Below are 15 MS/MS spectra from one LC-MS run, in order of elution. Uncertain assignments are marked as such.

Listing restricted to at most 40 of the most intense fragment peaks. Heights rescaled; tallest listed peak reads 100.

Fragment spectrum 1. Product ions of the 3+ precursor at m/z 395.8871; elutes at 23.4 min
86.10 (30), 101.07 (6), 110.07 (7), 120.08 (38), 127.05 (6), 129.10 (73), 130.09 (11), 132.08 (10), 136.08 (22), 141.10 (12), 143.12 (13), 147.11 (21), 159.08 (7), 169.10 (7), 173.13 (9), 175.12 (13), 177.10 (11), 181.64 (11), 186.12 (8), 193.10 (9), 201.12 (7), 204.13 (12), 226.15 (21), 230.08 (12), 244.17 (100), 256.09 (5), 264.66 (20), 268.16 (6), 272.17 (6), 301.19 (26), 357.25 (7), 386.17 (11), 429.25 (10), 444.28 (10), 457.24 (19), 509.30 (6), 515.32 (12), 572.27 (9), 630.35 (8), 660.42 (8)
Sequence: (cam)-VKGDVDASLPK
Estimated confidence: uncertain, 60%
Not ruled out: VKGD(cam)VDASLPK [outside chance, 5%]
Localization is not certain.
Fragment matches (best match):
86.10,imm. L/I
129.10,a1
130.09,y1-NH3
147.11,y1
159.08,int(AS)
173.13,int(SL-CO)
186.12,int(KG)
201.12,int(SL)
226.15,y2-H2O
244.17,y2
268.16,b2-NH3
357.25,y3
429.25,a4
444.28,y4
457.24,b4
515.32,y5
630.35,y6

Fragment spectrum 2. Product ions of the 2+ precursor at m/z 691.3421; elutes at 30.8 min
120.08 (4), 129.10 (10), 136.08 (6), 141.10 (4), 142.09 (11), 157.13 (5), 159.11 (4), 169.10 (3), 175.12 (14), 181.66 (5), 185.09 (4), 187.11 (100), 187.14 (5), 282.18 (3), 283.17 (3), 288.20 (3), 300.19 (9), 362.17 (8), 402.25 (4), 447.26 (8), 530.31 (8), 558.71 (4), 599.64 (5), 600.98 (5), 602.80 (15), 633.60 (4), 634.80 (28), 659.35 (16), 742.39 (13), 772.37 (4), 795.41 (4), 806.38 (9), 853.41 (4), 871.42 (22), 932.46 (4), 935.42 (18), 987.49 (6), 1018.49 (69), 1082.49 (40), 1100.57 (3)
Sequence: IK(cm)FEM(ox)EQNLR
Estimated confidence: favoured, 75%
Fragment matches:
120.08,imm. F
175.12,y1
282.18,b2-H2O
283.17,b2-NH3
288.20,y2
300.19,b2
362.17,b5²⁺
402.25,y3
447.26,b3
530.31,y4
602.80,y9-CH4SO²⁺
634.80,y9²⁺
659.35,y5
742.39,y6-CH4SO
806.38,y6
871.42,y7-CH4SO
935.42,y7
1018.49,y8-CH4SO
1082.49,y8

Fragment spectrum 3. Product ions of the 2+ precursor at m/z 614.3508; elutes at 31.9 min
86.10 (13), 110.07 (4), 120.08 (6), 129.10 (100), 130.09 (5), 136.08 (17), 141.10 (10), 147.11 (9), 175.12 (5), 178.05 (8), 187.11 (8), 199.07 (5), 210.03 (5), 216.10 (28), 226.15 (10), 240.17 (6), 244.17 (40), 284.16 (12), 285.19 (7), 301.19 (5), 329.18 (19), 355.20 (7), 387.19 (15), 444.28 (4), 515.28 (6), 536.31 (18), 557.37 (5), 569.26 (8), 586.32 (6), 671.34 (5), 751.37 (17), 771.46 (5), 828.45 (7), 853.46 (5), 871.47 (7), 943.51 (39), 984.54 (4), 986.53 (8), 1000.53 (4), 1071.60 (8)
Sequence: (cam)-VKGDVDISLPK
Estimated confidence: probable, 85%
Monoisotopic mass: 1226.6871 Da
Backbone bonds with an ion: 7 of 10
Protein's organism: Mus musculus
Fragment matches:
86.10,imm. L/I
129.10,a1
130.09,y1-NH3
147.11,y1
226.15,y2-H2O
244.17,y2
285.19,b2
444.28,y4
536.31,y10²⁺
557.37,y5
671.34,b6
771.46,y7
943.51,y9
984.54,b9
1071.60,y10

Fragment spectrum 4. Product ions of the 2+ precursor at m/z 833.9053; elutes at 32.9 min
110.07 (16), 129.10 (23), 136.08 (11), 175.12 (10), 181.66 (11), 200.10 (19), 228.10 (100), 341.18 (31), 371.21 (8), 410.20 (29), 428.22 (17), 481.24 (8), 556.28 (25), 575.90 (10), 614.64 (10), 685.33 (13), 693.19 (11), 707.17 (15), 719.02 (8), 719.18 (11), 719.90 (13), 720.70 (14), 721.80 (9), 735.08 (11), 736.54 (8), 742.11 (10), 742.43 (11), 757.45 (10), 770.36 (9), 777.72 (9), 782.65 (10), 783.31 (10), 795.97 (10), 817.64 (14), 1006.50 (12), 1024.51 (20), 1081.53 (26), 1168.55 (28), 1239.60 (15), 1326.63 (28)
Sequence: (fo)-AGAISASGPELEGAGHSK
Estimated confidence: favoured, 80%
Fragment matches:
110.07,imm. H
129.10,y1-H2O
200.10,a3
228.10,b3
341.18,b4
371.21,y3
410.20,b5-H2O
428.22,b5
481.24,b6-H2O
556.28,y6
685.33,y7
1006.50,y10-H2O
1024.51,y10
1081.53,y11
1168.55,b13
1239.60,b14
1326.63,y14

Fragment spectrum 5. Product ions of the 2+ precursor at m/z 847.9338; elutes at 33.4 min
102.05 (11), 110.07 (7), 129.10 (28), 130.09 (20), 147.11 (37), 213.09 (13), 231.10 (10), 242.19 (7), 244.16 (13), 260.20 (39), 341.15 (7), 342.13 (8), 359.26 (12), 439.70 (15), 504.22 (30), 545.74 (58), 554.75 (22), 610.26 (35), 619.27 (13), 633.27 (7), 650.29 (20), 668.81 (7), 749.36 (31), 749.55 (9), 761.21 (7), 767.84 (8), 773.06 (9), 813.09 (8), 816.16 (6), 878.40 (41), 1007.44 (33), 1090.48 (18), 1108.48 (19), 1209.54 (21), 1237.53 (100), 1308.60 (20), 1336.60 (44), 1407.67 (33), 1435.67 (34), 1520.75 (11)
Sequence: (cam)-SGRYEVEETEVVIK
Estimated confidence: outside chance, 30%
Not ruled out: SGRYE(cam)VEETEVVIK [outside chance, 25%]
Localization is not certain.
Fragment matches (best match):
102.05,imm. E
129.10,y1-H2O
130.09,y1-NH3
147.11,y1
213.09,int(ET-H2O)
231.10,int(ET)
242.19,y2-H2O
260.20,y2
341.15,b3-NH3
359.26,y3
439.70,b7²⁺
504.22,b8²⁺
545.74,b9-H2O²⁺
554.75,b9²⁺
610.26,b10-H2O²⁺
619.27,b10²⁺
650.29,b5
668.81,b11²⁺
749.36,b6
878.40,b7
1007.44,b8
1090.48,b9-H2O
1108.48,b9
1209.54,a10
1237.53,b10
1308.60,a11
1336.60,b11
1407.67,a12
1435.67,b12

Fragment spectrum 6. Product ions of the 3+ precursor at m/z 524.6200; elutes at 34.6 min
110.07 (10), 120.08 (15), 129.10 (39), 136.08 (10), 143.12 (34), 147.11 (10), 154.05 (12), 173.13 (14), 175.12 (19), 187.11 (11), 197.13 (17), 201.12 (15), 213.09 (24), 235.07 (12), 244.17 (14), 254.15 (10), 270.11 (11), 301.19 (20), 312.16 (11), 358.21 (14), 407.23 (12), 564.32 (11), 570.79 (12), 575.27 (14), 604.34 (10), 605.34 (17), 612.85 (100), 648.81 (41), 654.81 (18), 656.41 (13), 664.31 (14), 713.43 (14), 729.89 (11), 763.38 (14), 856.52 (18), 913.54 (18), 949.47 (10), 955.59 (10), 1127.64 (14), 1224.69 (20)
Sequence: ISM(ox)PD(cam)VSLNLKGPK
Estimated confidence: favoured, 75%
Fragment matches:
129.10,y1-H2O
147.11,y1
173.13,a2
201.12,b2
244.17,y2
301.19,y3
564.32,y10²⁺
604.34,y11-NH3²⁺
612.85,y11²⁺
656.41,y6
729.89,y13²⁺
856.52,y8
955.59,y9
1127.64,y10
1224.69,y11

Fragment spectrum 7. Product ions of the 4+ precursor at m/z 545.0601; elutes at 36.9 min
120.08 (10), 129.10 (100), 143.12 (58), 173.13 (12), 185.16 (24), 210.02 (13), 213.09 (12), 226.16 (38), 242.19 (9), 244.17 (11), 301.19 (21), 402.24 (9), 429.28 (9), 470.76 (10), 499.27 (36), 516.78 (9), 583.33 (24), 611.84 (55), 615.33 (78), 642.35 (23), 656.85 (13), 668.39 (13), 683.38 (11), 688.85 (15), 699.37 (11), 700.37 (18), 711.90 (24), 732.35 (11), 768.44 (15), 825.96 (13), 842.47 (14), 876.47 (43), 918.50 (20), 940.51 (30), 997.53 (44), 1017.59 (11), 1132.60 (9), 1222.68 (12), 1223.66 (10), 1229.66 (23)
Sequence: IKGDLDISIPKPE(cam)GDLKGPK
Estimated confidence: outside chance, 35%
Not ruled out: IKGDLDISIPKPEGD(cam)LKGPK [outside chance, 35%]
Localization is not certain.
Fragment matches (best match):
129.10,y1-H2O
226.16,y2-H2O
242.19,b2
244.17,y2
301.19,y3
429.28,y4
499.27,y9²⁺
611.84,y11²⁺
642.35,b6
668.39,y12²⁺
711.90,y13²⁺
768.44,y14²⁺
825.96,y15²⁺
842.47,b8
997.53,y9
1222.68,y11

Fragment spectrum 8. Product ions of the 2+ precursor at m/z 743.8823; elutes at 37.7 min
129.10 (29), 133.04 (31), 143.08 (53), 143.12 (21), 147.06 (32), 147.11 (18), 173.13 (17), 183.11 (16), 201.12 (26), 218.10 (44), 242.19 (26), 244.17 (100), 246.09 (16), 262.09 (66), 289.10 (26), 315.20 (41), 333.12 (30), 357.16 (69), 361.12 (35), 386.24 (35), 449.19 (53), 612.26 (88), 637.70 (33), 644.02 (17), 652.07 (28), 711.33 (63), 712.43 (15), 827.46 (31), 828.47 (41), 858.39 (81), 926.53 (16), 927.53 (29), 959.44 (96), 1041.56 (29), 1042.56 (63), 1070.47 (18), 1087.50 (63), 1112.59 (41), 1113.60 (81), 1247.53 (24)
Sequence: no reliable match

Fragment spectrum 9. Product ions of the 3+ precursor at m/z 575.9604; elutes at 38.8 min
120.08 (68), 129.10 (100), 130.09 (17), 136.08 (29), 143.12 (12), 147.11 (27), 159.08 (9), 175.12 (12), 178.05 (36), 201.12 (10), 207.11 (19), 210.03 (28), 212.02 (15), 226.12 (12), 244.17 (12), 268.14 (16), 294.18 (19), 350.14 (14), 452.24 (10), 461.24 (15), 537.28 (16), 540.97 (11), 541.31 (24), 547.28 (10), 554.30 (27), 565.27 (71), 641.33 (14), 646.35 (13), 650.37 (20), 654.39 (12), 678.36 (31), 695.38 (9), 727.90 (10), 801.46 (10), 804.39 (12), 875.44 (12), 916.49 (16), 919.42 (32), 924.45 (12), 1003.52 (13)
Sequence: unknown

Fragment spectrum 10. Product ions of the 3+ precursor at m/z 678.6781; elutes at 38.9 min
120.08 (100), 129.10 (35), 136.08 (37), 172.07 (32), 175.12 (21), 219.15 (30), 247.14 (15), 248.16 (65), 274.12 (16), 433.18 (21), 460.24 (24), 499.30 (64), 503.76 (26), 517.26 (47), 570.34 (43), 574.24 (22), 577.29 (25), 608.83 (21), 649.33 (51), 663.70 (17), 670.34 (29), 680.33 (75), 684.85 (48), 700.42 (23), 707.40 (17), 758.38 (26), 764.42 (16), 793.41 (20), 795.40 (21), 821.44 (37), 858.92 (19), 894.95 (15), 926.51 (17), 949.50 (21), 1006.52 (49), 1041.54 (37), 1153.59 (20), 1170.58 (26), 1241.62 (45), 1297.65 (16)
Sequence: VFLRPSPEDEAIYGPN(deam)TK
Estimated confidence: secure, 98%
Monoisotopic mass: 2033.0106 Da
Backbone bonds with an ion: 10 of 17
Protein's organism: Mus musculus
Fragment matches:
120.08,imm. F
129.10,y1-H2O
136.08,imm. Y
219.15,a2
247.14,b2
248.16,y2
433.18,int(YGPN(deam))
460.24,y4
499.30,b4-NH3
517.26,y5
680.33,y6
700.42,b6
793.41,y7
926.51,b8
1041.54,b9
1170.58,b10
1241.62,b11

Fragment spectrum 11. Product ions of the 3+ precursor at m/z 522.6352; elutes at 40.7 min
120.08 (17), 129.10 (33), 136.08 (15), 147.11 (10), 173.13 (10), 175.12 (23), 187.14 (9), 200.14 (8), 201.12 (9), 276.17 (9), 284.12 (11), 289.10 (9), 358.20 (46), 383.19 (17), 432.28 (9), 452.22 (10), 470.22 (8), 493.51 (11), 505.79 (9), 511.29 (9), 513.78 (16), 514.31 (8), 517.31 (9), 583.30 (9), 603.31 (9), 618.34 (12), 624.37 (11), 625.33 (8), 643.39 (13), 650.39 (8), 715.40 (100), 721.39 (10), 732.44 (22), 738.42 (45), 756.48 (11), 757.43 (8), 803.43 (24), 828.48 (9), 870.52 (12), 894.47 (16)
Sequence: LKGPDINLPE(cam)VSVK
Estimated confidence: probable, 90%
Monoisotopic mass: 1564.8825 Da
Backbone bonds with an ion: 7 of 13
Protein's organism: Mus musculus
Fragment matches:
129.10,y1-H2O
147.11,y1
284.12,int(PE(cam))
358.20,y6²⁺
383.19,int(PE(cam)V)
432.28,y4
470.22,int(PE(cam)VS)
511.29,b5
618.34,y5
624.37,b6
625.33,y11-H2O²⁺
715.40,y6
721.39,b7-NH3
738.42,b7
828.48,y7

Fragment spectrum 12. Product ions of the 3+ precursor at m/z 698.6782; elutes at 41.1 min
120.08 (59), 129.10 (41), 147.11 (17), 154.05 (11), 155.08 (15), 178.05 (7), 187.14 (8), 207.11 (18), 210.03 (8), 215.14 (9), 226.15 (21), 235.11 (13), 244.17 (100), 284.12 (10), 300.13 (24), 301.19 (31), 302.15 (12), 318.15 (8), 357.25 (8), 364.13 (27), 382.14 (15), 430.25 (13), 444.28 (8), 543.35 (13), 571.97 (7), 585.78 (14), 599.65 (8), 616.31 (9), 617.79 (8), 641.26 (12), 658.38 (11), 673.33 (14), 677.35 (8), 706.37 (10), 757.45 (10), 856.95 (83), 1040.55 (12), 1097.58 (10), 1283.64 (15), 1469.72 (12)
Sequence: FSM(ox)PGFKGEGPE(cam)VDVSLPK
Estimated confidence: favoured, 70%
Fragment matches:
120.08,imm. F
129.10,y1-H2O
147.11,y1
155.08,int(PG)
207.11,a2
226.15,y2-H2O
235.11,b2
244.17,y2
284.12,int(PE(cam))
302.15,int(PGF)
318.15,b3-CH4SO
357.25,y3
364.13,b3-H2O
382.14,b3
430.25,int(PGFK)
444.28,y4
543.35,y5
616.31,int(PGFKGE)
658.38,y6
677.35,parent-CH4SO³⁺
706.37,y13²⁺
757.45,y7
856.95,y16²⁺
1097.58,y10
1283.64,y12

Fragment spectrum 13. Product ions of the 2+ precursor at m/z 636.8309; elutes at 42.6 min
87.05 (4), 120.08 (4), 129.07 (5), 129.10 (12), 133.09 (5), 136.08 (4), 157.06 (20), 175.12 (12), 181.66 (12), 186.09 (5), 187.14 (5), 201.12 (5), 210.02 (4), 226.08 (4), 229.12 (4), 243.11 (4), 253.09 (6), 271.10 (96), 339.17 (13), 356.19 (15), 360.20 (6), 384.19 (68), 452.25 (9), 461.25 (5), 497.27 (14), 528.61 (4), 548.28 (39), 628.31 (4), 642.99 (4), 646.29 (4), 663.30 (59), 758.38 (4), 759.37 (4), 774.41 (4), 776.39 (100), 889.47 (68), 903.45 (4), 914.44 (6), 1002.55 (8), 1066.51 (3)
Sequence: (fo)-GANLLIDSTGQR
Estimated confidence: probable, 90%
Monoisotopic mass: 1271.6470 Da
Backbone bonds with an ion: 9 of 11
Protein's organism: Mus musculus
Fragment matches:
87.05,imm. N
129.07,a2
157.06,b2
175.12,y1
186.09,int(AN)
201.12,int(ID-CO)
229.12,int(ID)
243.11,a3
253.09,b3-H2O
271.10,b3
356.19,a4
360.20,y3
384.19,b4
461.25,y4
497.27,b5
548.28,y5
628.31,parent-NH3²⁺
663.30,y6
758.38,y7-H2O
759.37,y7-NH3
776.39,y7
889.47,y8
1002.55,y9

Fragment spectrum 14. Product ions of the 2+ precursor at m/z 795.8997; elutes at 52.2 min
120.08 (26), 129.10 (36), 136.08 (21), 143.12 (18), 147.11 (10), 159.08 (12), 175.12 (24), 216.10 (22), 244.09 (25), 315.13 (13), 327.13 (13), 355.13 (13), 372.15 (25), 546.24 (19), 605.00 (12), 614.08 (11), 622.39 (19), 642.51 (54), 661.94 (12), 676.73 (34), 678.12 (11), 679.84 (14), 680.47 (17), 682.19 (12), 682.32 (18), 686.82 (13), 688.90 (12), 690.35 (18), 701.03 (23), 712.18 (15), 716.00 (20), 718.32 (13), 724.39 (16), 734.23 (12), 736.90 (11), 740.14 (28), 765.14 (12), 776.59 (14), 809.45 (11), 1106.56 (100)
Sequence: (cam)-GEAGIPAEFSIWTR
Estimated confidence: outside chance, 25%
Not ruled out: GE(cam)AGIPAEFSIWTR [outside chance, 10%]
Localization is not certain.
Fragment matches (best match):
120.08,imm. F
175.12,y1
216.10,a2
244.09,b2
315.13,b3
372.15,b4
809.45,y6
1106.56,y9

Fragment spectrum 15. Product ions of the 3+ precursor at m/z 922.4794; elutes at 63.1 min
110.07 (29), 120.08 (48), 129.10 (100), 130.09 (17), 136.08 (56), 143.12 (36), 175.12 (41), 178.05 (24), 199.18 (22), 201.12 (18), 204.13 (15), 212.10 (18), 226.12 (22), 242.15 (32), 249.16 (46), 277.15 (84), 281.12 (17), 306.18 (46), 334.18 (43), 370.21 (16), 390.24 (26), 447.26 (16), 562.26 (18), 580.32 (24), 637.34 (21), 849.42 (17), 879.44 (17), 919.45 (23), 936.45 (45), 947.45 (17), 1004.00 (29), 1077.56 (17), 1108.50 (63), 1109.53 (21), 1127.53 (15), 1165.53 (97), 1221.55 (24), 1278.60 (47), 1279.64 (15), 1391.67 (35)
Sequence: LYLLQQIGPNSFLIGGDSPD(cam)NKYR
Estimated confidence: uncertain, 40%
Not ruled out: LYLLQQIGPNSFLIGGDSPDNK(cam)YR [outside chance, 30%]
Localization is not certain.
Fragment matches (best match):
120.08,imm. F
136.08,imm. Y
175.12,y1
212.10,int(PN)
242.15,int(LQ)
249.16,a2
277.15,b2
370.21,int(LQQ)
390.24,b3
580.32,y4
849.42,y6
936.45,y7
947.45,y17²⁺
1004.00,y18²⁺
1108.50,y9
1165.53,y10
1278.60,y11
1391.67,y12

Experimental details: Origin (species): Mus musculus. The sample: material: keratinocytes; genotype: Cre-inducible TurboID-MAP3K1 transgenic. Proteolysis: trypsin. Measured on Orbitrap Eclipse (HCD).